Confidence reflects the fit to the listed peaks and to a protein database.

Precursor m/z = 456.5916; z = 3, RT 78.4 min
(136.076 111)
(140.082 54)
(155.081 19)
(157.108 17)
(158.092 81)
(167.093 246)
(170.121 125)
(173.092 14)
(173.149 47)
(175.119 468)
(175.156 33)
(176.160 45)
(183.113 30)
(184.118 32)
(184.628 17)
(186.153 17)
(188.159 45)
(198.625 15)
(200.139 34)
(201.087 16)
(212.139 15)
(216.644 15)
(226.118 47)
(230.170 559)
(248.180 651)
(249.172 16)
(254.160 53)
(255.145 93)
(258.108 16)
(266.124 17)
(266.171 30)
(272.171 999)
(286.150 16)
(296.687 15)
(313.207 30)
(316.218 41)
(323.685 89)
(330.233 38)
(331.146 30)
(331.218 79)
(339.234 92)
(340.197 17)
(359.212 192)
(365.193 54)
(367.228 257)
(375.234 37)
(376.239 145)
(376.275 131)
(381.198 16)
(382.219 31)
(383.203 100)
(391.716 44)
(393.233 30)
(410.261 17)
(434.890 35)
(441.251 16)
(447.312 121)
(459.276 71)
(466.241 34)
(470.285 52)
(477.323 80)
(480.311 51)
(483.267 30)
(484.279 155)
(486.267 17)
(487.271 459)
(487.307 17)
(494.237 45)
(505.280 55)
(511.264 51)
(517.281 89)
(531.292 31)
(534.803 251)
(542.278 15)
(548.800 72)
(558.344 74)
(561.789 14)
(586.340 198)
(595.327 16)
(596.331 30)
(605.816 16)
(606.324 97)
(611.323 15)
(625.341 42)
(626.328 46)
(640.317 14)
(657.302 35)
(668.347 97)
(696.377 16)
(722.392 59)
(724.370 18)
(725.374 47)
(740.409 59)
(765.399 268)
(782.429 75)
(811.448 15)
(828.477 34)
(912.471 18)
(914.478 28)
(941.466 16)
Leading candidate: [+229.1629]-EQVPGAREPR
Confidence: firm, 99%
Elemental formula: C55[13C]4H99N18[15N]O18; Monoisotopic mass: 1366.7520 Da; Precursor mass error: +0.7 ppm; Share of listed intensity explained: 52%; Cleavages seen: 8 of 9; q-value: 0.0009; Source protein: StAR-related lipid transfer protein 13 (STARD13, Q9Y3M8); Residues: 436-445; Species: Homo sapiens; Stretches of unproven order: P4-G5
Peak annotations: 175.119 (y1); 272.171 (y2); 782.429 (y7); 391.716 (y7(2+)); 441.251 (y8(2+)); 505.280 (y9(2+)); 359.212 (b1); 487.271 (b2); 586.340 (b3); 740.409 (b5); 811.448 (b6); 484.279 (b7(2+)); 548.800 (b8(2+)); 157.108 (y1-H2O); 158.092 (y1-NH3); 254.160 (y2-H2O); 255.145 (y2-NH3); 383.203 (y3-H2O); 611.323 (y5-NH3); 668.347 (y6-NH3); 765.399 (y7-NH3); 331.218 (a1); 459.276 (a2); 558.344 (a3); 155.081 (int(PG)); 226.118 (int(PGA)); 286.150 (int(RE)); 382.219 (int(PGAR)); 511.264 (int(PGARE)); 230.170 (intact tag)

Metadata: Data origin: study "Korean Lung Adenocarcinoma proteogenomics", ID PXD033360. The specimen is from Homo sapiens. Sample details: material: lung tissue; clinical group: never-smoker lung adenocarcinoma without EGFR or ALK alteration; extract: tryptic peptides, high-pH reversed-phase fraction, global proteome; fraction: 12. Proteins were cut into peptides with trypsin. Recorded with HCD fragmentation (instrument: Q Exactive).